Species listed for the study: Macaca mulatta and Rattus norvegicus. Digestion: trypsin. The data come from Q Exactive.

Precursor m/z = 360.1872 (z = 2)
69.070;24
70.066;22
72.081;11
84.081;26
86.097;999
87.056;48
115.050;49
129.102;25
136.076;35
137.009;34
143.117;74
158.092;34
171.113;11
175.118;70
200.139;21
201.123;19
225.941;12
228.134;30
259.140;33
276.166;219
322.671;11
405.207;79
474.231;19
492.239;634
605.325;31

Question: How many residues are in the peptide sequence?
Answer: The peptide is 7 residues long.

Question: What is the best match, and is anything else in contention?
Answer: GGISETR [0.99]

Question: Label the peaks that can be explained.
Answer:
- imm. L/I, 86.10
- y4, 492.24
- y2, 276.17
- y3, 405.21
- internal-GI-CO, 143.12
- y1, 175.12
- b2, 115.05
- a2, 87.06
- y1-NH3, 158.09
- y2-NH3, 259.14
- y5, 605.33
- b3, 228.13
- a3, 200.14
- y4-H2O, 474.23
- internal-IS, 201.12
- y6-H2O^2, 322.67
- internal-GI, 171.11

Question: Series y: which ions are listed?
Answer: y1, y2, y3, y4 and y5.

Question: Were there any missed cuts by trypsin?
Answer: It has none.